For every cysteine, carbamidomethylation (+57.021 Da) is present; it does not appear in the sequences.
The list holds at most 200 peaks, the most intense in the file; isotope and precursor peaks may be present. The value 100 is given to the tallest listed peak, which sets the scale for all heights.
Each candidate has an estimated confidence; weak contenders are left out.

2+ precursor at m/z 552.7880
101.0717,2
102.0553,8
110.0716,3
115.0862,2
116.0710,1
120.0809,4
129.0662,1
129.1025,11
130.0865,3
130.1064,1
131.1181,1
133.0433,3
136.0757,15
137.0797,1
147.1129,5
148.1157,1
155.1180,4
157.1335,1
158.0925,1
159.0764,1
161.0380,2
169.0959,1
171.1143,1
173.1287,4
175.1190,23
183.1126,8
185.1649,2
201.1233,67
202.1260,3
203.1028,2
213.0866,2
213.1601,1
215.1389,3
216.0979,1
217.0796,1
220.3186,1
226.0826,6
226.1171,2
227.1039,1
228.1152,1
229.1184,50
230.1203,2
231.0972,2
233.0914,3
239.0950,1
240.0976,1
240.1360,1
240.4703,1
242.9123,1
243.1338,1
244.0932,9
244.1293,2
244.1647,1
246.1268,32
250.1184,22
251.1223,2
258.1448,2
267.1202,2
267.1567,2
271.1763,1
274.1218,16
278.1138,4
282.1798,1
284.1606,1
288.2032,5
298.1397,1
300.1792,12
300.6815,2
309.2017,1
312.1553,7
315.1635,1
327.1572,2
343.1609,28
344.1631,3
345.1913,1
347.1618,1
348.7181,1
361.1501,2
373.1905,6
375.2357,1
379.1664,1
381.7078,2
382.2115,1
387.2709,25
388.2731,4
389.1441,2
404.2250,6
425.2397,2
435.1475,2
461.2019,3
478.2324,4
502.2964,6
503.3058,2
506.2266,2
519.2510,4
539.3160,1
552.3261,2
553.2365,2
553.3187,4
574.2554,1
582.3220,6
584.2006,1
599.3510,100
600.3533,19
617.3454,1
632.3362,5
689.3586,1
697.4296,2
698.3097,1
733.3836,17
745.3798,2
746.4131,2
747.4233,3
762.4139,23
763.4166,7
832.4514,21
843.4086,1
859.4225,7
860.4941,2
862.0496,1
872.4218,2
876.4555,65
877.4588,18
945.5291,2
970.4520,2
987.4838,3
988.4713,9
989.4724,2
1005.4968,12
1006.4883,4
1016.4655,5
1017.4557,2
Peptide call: VENYPDVIR (confidence 99%)
Theoretical neutral mass: 1103.5611 Da; Precursor error: +0.3 ppm; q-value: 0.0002; From protein: Exportin-7 (Xpo7, Q9EPK7); Position in protein: 349-357; Order not fixed by the main ion series: none
Labelled peaks:
- 175.1190: y1
- 288.2032: y2
- 387.2709: y3
- 502.2964: y4
- 599.3510: y5
- 300.1792: y5^2
- 762.4139: y6
- 381.7078: y6^2
- 876.4555: y7
- 1005.4968: y8
- 229.1184: b2
- 343.1609: b3
- 506.2266: b4
- 158.0925: y1-NH3
- 271.1763: y2-NH3
- 582.3220: y5-NH3
- 859.4225: y7-NH3
- 987.4838: y8-H2O
- 988.4713: y8-NH3
- 201.1233: a2
- 315.1635: a3
- 478.2324: a4
- 185.1649: int. VI-CO
- 213.0866: int. PD
- 213.1601: int. VI
- 216.0979: int. EN-CO
- 226.0826: int. EN-H2O
- 244.0932: int. EN
- 250.1184: int. NY-CO
- 278.1138: int. NY
- 312.1553: int. PDV
- 425.2397: int. PDVI
- 102.0553: immonium E
- 136.0757: immonium Y
- 137.0797: immonium Y M+1
- 202.1260: a2 M+1
- 230.1203: b2 M+1
- 251.1223: int. NY-CO M+1
- 300.6815: y5^2 M+1
- 344.1631: b3 M+1
- 382.2115: y6^2 M+1
- 388.2731: y3 M+1
- 600.3533: y5 M+1
- 763.4166: y6 M+1
- 877.4588: y7 M+1
- 989.4724: y8-NH3 M+1

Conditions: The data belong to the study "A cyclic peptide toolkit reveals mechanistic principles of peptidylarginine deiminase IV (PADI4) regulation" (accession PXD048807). The biological material was derived from Mus musculus. The sample: strain: E14 mouse embryonic stem cells; material: cell lysate; genotype: stable expression of human PADI4; extract: cyclic peptide pull-down. The proteins had been digested by trypsin. The spectra come from Q Exactive, and fragmentation was by HCD.